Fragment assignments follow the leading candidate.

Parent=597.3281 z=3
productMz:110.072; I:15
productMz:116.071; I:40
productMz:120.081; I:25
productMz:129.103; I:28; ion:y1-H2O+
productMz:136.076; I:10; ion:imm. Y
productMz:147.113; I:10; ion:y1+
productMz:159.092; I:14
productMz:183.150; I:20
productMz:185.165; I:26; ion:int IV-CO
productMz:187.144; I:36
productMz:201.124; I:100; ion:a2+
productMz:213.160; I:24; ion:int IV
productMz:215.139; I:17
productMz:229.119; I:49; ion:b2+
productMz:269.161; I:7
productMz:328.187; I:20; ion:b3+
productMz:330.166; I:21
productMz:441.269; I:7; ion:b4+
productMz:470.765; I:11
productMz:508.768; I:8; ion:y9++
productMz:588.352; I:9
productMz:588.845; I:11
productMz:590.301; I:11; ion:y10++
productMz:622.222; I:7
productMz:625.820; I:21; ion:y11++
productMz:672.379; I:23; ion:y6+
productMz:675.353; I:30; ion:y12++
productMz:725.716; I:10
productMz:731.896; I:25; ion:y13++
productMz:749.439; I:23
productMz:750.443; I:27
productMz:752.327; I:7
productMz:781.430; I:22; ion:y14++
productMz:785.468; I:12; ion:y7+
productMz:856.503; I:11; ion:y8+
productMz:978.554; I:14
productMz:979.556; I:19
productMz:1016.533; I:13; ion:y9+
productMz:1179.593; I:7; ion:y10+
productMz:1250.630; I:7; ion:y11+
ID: DIVLVAYC(+57.02)ALGSQRPK
Confidence: very high, 99%
Other contenders: none
Modified residues: carbamidomethylation on C8; Elemental formula: C79H132N22O23S; Monoisotopic mass: 1788.9556 Da; Error: +3.8 ppm; Cleavages seen: 10 of 15; Source protein: Aldo-keto reductase family 1, member C19 (Akr1c19, G3X9Y6); Order not shown by the fragments: D1-I2, G11-P15

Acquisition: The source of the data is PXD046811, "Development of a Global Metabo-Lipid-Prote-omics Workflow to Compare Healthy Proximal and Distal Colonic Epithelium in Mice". Sample organism: Mus musculus. Experimental condition: genotype: wild type; health: healthy. Enzyme used for proteolysis: trypsin. Instrument: Q Exactive HF-X, HCD.